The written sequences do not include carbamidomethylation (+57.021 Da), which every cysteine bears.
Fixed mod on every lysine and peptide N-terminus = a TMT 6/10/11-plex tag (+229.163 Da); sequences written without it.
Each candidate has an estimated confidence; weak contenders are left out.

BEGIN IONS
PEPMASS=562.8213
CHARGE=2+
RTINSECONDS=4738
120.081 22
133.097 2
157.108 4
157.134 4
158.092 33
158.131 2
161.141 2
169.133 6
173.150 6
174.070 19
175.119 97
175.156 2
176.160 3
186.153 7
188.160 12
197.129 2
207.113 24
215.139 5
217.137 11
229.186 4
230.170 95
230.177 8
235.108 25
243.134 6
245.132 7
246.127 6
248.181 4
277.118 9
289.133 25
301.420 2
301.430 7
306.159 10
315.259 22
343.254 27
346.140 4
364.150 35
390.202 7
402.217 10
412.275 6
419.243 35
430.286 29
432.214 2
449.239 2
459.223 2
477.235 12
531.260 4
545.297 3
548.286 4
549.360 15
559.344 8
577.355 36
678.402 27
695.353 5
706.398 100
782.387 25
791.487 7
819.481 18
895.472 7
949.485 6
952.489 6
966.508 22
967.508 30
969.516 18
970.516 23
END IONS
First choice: ISFELMR (high, 99%)
Calculated mass: 1123.6263 Da | Precursor mass error: +1.6 ppm | Intensity explained: 79% | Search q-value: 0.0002 | Organism: Mus musculus | Neutral mass: 1123.628 Da | Residues the ladder does not order: none
Peak identities:
| m/z | ion |
|---|---|
| 120.08 | imm(F) |
| 157.11 | y1-H2O |
| 158.09 | y1-NH3 |
| 175.12 | y1 |
| 207.11 | int SF-CO |
| 215.14 | int EL-CO |
| 217.14 | int LM-CO |
| 230.17 | whole tag |
| 235.11 | int SF |
| 243.13 | int EL |
| 245.13 | int LM |
| 277.12 | int FE |
| 289.13 | y2-NH3 |
| 306.16 | y2 |
| 315.26 | a1 |
| 343.25 | b1 |
| 346.14 | int SFE-H2O |
| 364.15 | int SFE |
| 390.20 | int FEL |
| 402.22 | y3-NH3 |
| 412.28 | b2-H2O |
| 419.24 | y3 |
| 430.29 | b2 |
| 477.24 | int SFEL |
| 531.26 | y4-NH3 |
| 548.29 | y4 |
| 549.36 | a3 |
| 559.34 | b3-H2O |
| 577.36 | b3 |
| 678.40 | a4 |
| 695.35 | y5 |
| 706.40 | b4 |
| 782.39 | y6 |
| 791.49 | a5 |
| 819.48 | b5 |

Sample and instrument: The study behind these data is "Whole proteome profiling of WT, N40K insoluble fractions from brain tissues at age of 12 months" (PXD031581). Material from Mus musculus was analysed. Conditions of this sample: run type: fraction series; material: hippocampus; time: 12 months of age; extract: RIPA-insoluble fraction (8 M urea, 2% SDS); tmt mix: wild type and N40K transgenic; fraction: 25. Proteolytic enzyme: trypsin. Measured on Q Exactive HF (HCD).